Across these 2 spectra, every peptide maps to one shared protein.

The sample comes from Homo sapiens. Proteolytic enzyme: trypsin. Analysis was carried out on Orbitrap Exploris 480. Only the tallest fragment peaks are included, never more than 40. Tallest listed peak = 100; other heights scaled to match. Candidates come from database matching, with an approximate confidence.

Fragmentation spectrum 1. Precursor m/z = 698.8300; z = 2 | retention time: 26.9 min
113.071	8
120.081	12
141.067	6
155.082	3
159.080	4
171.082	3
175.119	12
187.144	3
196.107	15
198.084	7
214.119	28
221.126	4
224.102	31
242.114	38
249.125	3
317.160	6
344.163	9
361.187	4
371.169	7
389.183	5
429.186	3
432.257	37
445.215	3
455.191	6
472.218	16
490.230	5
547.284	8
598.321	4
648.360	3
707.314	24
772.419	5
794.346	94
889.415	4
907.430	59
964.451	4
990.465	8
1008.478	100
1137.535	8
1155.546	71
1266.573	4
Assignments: y1 +R 175.119; y4 +GSL 432.257; y5 +D 547.284; y6 +C(cam) 707.314; y7 +S 794.346; y8 +L 907.430; y9 +T 1008.478; y10 +F 1155.546; b1 +(+26)-N 141.067; b2 +T 242.114; b3 +F 389.183; b4 +T 490.230; y8-18 889.415; y8-18^2 445.215; y9-18 990.465; y10-18 1137.535; b2-18 224.102; b3-18 371.169; b4-18 472.218; a1 113.071; a2 214.119; a3 361.187; int(TF) 249.125; imm. F 120.081
First choice: (+26)-NTFTLSC(cam)DGSLR
Confidence: very likely, 85%

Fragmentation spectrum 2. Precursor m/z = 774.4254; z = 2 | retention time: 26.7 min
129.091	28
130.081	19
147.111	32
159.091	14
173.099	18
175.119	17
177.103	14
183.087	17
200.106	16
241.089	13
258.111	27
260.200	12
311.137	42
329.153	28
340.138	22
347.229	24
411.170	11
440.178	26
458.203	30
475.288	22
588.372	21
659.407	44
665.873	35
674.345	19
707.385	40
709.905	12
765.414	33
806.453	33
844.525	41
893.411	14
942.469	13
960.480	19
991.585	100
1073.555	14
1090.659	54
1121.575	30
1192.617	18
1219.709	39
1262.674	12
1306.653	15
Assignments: y1 +K 147.111; y2 +L 260.200; y3 +S 347.229; y4 +Q 475.288; y5 +I 588.372; y6 +A 659.407; y7 +K(cam) 844.525; y8 +F 991.585; y9 +V 1090.659; y10 +E 1219.709; y12^2 +AQ 709.905; b8 960.480; b9 +I 1073.555; y11-17^2 665.873; b3-18 311.137; b4-18 440.178; b8-18 942.469; precursor-18^2 765.414
First choice: EAQEVFK(cam)AIQSLK
Confidence: very likely, 90%

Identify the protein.
Apolipoprotein B-100 (APOB, P04114).